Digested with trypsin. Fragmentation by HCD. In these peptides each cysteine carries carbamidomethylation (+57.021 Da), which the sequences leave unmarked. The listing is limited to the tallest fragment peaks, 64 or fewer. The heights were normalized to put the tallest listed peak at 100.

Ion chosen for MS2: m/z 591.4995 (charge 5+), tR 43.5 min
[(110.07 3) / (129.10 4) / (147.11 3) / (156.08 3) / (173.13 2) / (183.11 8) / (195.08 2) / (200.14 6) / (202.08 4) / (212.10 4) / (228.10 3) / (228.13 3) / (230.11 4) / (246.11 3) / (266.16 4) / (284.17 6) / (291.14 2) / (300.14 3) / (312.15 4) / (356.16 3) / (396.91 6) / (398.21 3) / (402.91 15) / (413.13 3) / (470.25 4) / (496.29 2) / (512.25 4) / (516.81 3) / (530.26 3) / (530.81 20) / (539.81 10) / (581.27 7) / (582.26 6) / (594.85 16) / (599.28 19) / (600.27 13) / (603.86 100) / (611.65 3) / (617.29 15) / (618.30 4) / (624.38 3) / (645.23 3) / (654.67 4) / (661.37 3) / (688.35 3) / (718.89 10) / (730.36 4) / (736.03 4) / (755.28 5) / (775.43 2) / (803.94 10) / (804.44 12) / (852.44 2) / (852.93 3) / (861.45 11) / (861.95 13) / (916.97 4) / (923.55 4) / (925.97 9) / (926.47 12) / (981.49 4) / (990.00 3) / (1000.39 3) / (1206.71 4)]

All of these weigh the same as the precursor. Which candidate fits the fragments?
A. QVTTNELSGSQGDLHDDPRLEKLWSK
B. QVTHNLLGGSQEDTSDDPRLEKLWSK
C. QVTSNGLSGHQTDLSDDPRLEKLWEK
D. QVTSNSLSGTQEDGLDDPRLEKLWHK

Result: D, QVTSNSLSGTQEDGLDDPRLEKLWHK. The number of matched b and y ions is 2 for A, 2 for B, 4 for C and 16 for D.

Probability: 99%
Ions assigned: {"603.86": "y_9++", "599.28": "b_6-H2O", "594.85": "y_9-H2O++", "402.91": "y_9+++", "617.29": "b_6", "861.95": "y_14++ iso1", "926.47": "y_15++ iso1", "804.44": "y_13++ iso1", "861.45": "y_14++", "803.94": "y_13++", "718.89": "y_11++", "925.97": "y_15++", "284.17": "y_2", "200.14": "a_2", "230.11": "int. TQ", "312.15": "b_3-NH3", "1206.71": "y_9", "916.97": "y_15-H2O++", "512.25": "b_5-H2O", "266.16": "y_2-H2O", "981.49": "y_16-NH3++", "470.25": "y_3", "129.10": "y_1-H2O", "202.08": "int. SN", "212.10": "int. TQ-H2O", "228.10": "int. SGT-H2O", "228.13": "b_2", "624.38": "int. PRLEK", "852.93": "y_14-NH3++", "530.26": "b_5", "147.11": "y_1", "990.00": "y_16++", "661.37": "y_10++", "246.11": "int. SGT", "110.07": "immonium H", "775.43": "y_12++", "496.29": "int. PRLE", "852.44": "y_14-H2O++"}